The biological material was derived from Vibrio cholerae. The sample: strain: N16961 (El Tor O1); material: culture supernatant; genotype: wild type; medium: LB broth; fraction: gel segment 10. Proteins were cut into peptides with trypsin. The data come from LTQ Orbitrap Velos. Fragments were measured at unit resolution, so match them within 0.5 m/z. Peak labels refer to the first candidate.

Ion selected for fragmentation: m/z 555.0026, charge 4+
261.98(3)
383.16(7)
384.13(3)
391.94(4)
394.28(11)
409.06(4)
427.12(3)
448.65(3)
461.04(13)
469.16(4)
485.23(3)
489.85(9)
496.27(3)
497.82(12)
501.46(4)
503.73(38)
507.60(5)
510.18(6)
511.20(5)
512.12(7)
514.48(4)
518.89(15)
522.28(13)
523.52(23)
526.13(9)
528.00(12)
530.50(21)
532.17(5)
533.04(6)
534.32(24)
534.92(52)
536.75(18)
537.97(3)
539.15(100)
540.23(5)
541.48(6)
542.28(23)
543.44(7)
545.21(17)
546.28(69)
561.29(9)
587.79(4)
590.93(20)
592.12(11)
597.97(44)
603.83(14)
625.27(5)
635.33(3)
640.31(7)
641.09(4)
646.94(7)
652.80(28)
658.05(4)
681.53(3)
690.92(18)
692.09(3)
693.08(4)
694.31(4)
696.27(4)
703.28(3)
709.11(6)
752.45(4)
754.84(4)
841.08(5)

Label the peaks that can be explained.
383.16  y3
625.27  y5
696.27  y6
522.28  y9++
590.93  y10++
394.28  y10+++
640.31  y11++
461.04  y12+++
754.84  y14++
503.73  y14+++
542.28  y15+++
841.08  y16++
561.29  y16+++
603.83  y17+++
261.98  b2
409.06  b3
709.11  b6
690.92  y12++ or y19+++

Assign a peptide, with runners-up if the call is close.
1. M(ox)NM(ox)QGDGATVHFTVANQHAR - almost certain, 99%

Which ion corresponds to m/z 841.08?
m/z: 841.08 | Ion: y16++ | Description: the last 16 residues (GDGATVHFTVANQHAR), charge 2+